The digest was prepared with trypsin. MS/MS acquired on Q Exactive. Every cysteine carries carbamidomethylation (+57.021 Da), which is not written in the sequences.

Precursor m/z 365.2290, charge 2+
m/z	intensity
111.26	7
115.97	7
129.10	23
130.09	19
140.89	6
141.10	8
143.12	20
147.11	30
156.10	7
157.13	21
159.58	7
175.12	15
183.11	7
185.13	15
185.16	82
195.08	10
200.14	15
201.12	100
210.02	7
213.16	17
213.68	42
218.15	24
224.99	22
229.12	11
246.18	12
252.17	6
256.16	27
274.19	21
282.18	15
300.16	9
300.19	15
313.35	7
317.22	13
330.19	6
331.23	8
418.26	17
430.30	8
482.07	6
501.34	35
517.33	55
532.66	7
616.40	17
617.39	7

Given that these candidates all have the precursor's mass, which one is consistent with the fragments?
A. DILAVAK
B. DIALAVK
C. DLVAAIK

Option B, DIALAVK.

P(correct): 0.95
Peaks accounted for: 147.11 -> y1, 246.18 -> y2, 317.22 -> y3, 430.30 -> y4, 501.34 -> y5, 229.12 -> b2, 300.16 -> b3, 129.10 -> y1-H2O, 130.09 -> y1-NH3, 300.19 -> y3-NH3, 201.12 -> a2